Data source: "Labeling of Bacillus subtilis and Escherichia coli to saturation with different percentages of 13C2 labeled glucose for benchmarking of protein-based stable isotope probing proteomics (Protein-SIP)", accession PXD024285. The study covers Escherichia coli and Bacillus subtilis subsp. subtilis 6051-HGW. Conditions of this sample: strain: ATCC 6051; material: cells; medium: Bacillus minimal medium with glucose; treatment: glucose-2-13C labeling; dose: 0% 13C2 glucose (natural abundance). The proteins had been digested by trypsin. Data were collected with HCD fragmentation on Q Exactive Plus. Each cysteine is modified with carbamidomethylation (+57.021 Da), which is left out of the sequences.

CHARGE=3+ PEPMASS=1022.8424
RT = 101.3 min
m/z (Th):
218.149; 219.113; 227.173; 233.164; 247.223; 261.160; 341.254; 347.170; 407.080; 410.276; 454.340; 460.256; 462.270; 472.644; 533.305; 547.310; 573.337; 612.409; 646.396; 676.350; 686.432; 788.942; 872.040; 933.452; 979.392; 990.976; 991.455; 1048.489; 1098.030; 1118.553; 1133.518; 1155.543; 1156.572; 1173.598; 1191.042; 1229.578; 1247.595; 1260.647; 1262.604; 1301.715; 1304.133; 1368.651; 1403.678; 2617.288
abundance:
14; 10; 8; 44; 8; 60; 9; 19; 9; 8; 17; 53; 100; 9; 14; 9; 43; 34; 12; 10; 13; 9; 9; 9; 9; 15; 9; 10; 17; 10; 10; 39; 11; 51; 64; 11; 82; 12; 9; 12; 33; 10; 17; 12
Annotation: y5 (547.31), y6 +E (676.35), y11 (1173.60), y12 +K (1301.72), y18^2 (933.45), y19^2 +D (990.98), y20^2 +D (1048.49), y21^2 +V (1098.03), y22^2 +D (1155.54), y23^2 +A (1191.04), y24^2 +I (1247.60), y25^2 +L (1304.13), y27^2 +AQ (1403.68), b2 +IF (261.16), b4 +AQ (460.26), b5 +L (573.34), b6 +I (686.43), y11-17 (1156.57), a2 (233.16), internal-FA (219.11), internal-FAQ (347.17)
Peptide: IFAQLIADVDDGSGSFEKPDSVVEATVEK
Est. probability: 0.90
Modified residues: none | Monoisotopic mass: 3065.5081 Da | Backbone bonds with an ion: 13 of 28 | Protein: Penicillin-binding protein 1A/1B (ponA, P39793) | Position in protein: 635-663 | Neutral mass: 3065.505 Da | Residues the ladder does not order: I1-F2, A3-Q4, G12-E17, P19-V23, A25-K29